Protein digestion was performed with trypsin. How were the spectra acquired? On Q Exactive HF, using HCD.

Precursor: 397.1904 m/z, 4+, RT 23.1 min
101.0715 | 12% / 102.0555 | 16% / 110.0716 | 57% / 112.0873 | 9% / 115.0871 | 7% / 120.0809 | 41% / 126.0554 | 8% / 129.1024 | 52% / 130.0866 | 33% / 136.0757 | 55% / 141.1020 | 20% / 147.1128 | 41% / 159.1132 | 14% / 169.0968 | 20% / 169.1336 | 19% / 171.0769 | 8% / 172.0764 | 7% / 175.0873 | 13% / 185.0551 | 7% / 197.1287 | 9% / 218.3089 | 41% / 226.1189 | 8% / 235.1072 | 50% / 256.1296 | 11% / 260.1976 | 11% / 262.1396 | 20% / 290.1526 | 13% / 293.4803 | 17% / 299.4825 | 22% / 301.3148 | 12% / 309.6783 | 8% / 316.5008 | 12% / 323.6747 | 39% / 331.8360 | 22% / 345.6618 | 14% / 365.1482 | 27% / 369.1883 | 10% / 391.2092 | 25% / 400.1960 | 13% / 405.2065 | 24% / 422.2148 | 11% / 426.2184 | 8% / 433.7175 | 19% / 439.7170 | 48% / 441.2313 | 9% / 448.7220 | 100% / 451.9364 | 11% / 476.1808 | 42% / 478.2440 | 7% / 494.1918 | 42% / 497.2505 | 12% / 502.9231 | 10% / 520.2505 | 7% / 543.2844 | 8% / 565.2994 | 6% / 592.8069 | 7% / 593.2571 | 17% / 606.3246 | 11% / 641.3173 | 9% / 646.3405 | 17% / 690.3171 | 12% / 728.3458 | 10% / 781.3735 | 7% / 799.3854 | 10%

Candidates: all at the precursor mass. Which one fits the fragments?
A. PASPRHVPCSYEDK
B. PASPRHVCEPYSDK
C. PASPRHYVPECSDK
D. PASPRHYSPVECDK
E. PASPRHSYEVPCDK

Candidate D. The number of matched b and y ions is 6 for A, 7 for B, 8 for C, 16 for D and 11 for E.

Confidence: 0.99
Identified fragments:
m/z 147.1128: y1
m/z 262.1396: y2
m/z 365.1482: y3
m/z 494.1918: y4
m/z 593.2571: y5
m/z 690.3171: y6
m/z 345.6618: y6++
m/z 169.0968: b2
m/z 256.1296: b3
m/z 646.3405: b6
m/z 323.6747: b6++
m/z 405.2065: b7++
m/z 448.7220: b8++
m/z 299.4825: b8+++
m/z 497.2505: b9++
m/z 331.8360: b9+++
m/z 129.1024: y1-H2O
m/z 130.0866: y1-NH3
m/z 476.1808: y4-H2O
m/z 439.7170: b8-H2O++
m/z 141.1020: a2
m/z 169.1336: internal-PV-CO
m/z 197.1287: internal-PV
m/z 641.3173: internal-PRHYS
m/z 102.0555: immonium E
m/z 110.0716: immonium H
m/z 112.0873: immonium R-NH3
m/z 136.0757: immonium Y